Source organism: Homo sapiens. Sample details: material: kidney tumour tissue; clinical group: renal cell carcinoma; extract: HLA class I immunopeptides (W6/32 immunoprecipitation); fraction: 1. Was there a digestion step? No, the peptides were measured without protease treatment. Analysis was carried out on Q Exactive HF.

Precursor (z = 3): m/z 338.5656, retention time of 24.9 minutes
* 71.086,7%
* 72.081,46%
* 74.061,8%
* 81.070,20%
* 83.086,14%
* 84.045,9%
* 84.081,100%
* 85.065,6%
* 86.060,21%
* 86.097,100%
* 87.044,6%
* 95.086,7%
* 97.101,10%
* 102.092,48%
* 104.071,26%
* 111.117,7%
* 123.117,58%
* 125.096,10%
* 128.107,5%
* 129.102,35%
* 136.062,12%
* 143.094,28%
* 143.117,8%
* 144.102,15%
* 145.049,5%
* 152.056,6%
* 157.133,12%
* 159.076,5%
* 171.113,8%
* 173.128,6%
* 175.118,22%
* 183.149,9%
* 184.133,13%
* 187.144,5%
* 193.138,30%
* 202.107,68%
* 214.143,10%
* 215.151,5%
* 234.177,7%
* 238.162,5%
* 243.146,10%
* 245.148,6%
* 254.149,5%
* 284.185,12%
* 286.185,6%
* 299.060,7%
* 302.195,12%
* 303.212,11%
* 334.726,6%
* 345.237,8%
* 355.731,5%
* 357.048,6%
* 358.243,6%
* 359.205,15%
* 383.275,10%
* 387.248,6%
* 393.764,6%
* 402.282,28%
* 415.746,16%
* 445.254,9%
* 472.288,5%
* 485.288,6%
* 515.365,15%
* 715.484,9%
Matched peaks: y1 +R = 175.118; y2 +K = 303.212; y3 +V = 402.282; y4 +L = 515.365; y6 +SL = 715.484; y6^2+ = 358.243; y7^2+ +A = 393.764; y2-NH3 = 286.185; imm(V) = 72.081; imm(K-NH3) = 84.081; imm(L/I) = 86.097
Best match: KVASLLVKR
Match confidence: 0.99
Elemental formula: C46H88N14O11 | Precursor mass error: -0.7 ppm | Cleavages seen: 6 of 8 | Measured neutral mass: 1012.675 Da